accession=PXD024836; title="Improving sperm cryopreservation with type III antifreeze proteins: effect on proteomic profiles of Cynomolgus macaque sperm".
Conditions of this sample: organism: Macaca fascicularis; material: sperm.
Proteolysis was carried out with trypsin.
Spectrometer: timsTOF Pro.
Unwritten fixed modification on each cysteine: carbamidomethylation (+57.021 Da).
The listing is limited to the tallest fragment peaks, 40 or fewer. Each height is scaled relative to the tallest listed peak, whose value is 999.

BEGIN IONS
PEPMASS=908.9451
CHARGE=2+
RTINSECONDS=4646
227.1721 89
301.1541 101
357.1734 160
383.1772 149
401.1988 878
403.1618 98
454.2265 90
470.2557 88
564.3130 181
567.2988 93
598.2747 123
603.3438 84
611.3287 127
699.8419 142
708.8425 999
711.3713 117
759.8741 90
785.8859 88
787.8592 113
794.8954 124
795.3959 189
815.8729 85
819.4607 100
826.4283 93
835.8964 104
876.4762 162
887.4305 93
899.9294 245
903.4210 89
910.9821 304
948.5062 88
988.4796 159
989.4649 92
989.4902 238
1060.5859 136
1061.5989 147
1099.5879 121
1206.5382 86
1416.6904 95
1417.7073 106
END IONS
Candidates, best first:
1. VEATPLSMYNFFIER	0.90
Chemical formula: C84H125N19O24S
Monoisotopic mass: 1815.8866 Da
Intensity explained: 51%
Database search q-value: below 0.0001
Ion assignments: 401.1988 b4, 564.3130 y4, 611.3287 b6, 699.8419 y11-H2O(2+), 708.8425 y11(2+), 711.3713 y5, 785.8859 y13-H2O(2+), 794.8954 y13(2+), 795.3959 y13(2+) 13C, 899.9294 p-H2O(2+), 988.4796 y7, 1206.5382 y9, 1416.6904 y11